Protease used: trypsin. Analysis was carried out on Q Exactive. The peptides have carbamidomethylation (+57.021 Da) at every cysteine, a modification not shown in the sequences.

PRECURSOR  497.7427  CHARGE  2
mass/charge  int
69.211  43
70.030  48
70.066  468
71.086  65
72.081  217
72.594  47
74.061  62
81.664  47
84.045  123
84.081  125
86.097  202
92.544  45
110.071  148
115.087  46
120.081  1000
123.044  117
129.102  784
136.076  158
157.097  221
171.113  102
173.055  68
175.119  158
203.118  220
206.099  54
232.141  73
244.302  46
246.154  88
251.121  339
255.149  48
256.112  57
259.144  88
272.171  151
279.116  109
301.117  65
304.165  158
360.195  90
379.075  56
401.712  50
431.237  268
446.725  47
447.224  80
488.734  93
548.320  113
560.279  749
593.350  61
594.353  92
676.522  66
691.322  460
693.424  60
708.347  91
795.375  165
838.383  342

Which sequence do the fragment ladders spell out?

The neutral mass calculated from the precursor m/z 497.7427 and charge 2+ is 993.471 Da.

y ladder as read from the C-terminus, with water plus a proton (19.018) as the base:
y1 175.119: +156.101 = R
y2 232.141: +57.022 = G
y3 360.195: +128.054 = Q
y4 431.237: +71.042 = A
y5 560.279: +129.042 = E
y6 691.322: +131.043 = M
y7 838.383: +147.061 = F
Last y ion to MH+: 156.10 = perhaps R, or G + V (order unknown)

b series read N-terminus first; origin at a proton (1.007):
b 157.097: +156.090 = perhaps R, or G + V (order unknown)
b 304.165: +147.068 = F

Sequence with mass gaps: <gap 156.090>FMEAQGR.

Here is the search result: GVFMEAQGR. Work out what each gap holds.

156.090 Da is GV, whose residues add up to 156.090.
Peptide mass: 993.470 Da (calculated).

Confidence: 99%
Matched peaks: {"175.119": "y1", "232.141": "y2", "360.195": "y3", "431.237": "y4", "560.279": "y5", "691.322": "y6", "838.383": "y7", "157.097": "b2", "304.165": "b3", "129.102": "a2", "488.734": "precursor-H2O 2+", "251.121": "int. FM-CO", "279.116": "int. FM", "72.081": "immonium V", "84.045": "immonium E-H2O", "120.081": "immonium F"}